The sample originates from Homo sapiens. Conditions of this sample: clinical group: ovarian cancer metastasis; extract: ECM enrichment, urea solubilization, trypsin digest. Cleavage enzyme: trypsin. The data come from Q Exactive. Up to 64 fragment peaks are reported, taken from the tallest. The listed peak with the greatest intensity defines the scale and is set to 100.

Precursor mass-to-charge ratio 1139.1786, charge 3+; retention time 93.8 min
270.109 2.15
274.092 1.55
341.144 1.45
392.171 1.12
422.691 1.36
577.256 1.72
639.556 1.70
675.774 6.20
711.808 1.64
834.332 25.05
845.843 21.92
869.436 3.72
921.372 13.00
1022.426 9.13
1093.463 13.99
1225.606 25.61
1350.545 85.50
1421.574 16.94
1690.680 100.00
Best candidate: THTLSLTDINELVC(+57.02)GAPGDAPC(+57.02)ATSPC(+57.02)GGAGC(+57.02)R
ID confidence: good
Elemental formula: C137H223N43O51S4
Intensity explained: 98%
Bonds covered: 11 of 32
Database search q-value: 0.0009
Taxon: Homo sapiens
Specificity: one end was not made by the enzyme
Peaks accounted for:
392.171 → y3
577.256 → y6
834.332 → y8
921.372 → y9
1022.426 → y10
1093.463 → y11
1350.545 → y13
675.774 → y13++
1421.574 → y14
1690.680 → y17
845.843 → y17++
869.436 → b8
1225.606 → b11
270.109 → int PGD
341.144 → int APGD